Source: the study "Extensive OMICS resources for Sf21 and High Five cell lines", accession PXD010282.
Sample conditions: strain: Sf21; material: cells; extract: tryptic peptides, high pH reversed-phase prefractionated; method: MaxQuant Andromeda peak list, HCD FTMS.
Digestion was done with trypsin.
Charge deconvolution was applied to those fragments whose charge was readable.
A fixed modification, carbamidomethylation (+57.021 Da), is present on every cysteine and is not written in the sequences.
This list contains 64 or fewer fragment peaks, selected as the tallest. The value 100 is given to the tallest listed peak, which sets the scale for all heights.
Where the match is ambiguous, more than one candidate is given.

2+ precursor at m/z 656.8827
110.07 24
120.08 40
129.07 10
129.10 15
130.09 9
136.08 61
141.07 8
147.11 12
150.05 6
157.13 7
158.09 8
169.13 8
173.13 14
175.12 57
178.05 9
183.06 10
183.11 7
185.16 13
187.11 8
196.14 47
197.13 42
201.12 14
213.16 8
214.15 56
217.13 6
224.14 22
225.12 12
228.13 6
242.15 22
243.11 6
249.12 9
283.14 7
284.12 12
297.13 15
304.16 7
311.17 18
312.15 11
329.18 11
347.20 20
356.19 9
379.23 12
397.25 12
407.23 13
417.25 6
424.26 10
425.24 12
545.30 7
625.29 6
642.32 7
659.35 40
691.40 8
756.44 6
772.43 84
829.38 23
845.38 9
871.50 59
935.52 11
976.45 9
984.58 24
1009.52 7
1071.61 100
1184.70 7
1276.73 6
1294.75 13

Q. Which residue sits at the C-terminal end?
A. Arginine, written R.

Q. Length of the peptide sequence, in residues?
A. Residues: 11.

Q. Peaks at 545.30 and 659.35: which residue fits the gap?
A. The gap amounts to 114.05; the matching residue is asparagine (N) at residue mass 114.04.

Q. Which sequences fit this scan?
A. QLSLVINQIER (prob. 99%)

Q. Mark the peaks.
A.
- y1, 175.12
- y2, 304.16
- y3, 417.25
- y4, 545.30
- y5, 659.35
- y6, 772.43
- y7, 871.50
- y8, 984.58
- y9, 1071.61
- y10, 1184.70
- b2, 242.15
- b3, 329.18
- y1-NH3, 158.09
- y5-NH3, 642.32
- b2-H2O, 224.14
- b2-NH3, 225.12
- b3-H2O, 311.17
- b3-NH3, 312.15
- b4-H2O, 424.26
- b4-NH3, 425.24
- a2, 214.15
- int(LS-CO), 173.13
- int(LS-H2O), 183.11
- int(LV-CO), 185.16
- int(LS), 201.12
- int(LV), 213.16
- int(IN), 228.13
- int(NQ), 243.11
- int(INQ), 356.19

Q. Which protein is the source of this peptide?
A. Uncharacterized protein LOC118279006 (LOC118279006, A0A9R0F3W3, Spodoptera frugiperda), residues 630 to 640.